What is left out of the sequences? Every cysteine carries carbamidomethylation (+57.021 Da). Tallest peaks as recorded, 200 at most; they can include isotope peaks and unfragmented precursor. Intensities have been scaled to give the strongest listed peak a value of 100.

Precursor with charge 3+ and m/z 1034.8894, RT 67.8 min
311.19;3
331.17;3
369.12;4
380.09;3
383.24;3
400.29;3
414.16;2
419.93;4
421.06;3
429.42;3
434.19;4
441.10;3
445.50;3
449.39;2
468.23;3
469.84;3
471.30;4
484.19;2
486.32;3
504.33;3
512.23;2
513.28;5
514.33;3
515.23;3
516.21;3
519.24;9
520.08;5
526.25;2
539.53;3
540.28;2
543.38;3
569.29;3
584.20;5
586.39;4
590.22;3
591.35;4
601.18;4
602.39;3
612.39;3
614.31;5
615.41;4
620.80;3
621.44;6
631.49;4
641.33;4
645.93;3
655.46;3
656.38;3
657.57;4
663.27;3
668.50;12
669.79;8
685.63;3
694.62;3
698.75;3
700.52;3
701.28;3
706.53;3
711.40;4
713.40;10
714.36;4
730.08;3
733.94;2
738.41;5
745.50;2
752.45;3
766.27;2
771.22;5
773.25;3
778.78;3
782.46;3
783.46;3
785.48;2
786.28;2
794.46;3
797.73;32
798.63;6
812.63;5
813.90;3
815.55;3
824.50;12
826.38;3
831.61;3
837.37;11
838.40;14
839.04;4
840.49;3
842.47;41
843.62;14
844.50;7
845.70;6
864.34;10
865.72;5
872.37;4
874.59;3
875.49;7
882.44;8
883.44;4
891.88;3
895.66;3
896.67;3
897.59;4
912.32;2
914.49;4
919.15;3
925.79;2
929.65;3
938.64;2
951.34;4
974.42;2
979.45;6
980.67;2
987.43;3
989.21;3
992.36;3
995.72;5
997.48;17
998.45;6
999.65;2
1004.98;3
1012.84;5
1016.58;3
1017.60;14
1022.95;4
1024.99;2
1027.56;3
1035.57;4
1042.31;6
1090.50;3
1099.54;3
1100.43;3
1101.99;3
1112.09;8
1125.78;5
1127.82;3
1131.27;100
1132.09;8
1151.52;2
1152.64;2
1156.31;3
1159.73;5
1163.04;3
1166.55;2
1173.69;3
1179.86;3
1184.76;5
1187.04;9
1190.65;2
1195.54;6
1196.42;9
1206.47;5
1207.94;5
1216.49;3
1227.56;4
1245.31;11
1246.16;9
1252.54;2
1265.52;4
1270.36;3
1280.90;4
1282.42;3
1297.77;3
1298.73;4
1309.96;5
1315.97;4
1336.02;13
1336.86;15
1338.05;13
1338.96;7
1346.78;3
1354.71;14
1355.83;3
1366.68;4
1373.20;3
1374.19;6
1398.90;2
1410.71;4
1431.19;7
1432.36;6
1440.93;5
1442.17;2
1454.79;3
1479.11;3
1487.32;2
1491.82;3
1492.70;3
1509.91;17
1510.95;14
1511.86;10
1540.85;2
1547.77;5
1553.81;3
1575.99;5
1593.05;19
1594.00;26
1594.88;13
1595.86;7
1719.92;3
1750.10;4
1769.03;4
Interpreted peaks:
471.30	y5
655.46	y7
1336.86	y13
1594.00	y15
797.73	y15^2
1750.10	y17
1131.27	y22^2
1245.31	y24^2
614.31	b6
713.40	b7
842.47	b8
1410.71	b14
1509.91	b15
824.50	b8-H2O
714.36	b7+i
843.62	b8+i
1338.05	y13+i
1510.95	b15+i
1594.88	y15+i
Shortlist:
- KLDAGEVEPGPLFGVPCPIKDLN[Deamidated]ALAGAPR 25%
- anything else 75%
Measured neutral mass: 3101.646 Da

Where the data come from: Derived from Cutibacterium granulosum DSM 20700. Protein digestion was performed with trypsin. How were the spectra acquired? On Orbitrap Fusion Lumos, using CID. Low-resolution MS/MS; allow 0.5 m/z on fragment masses.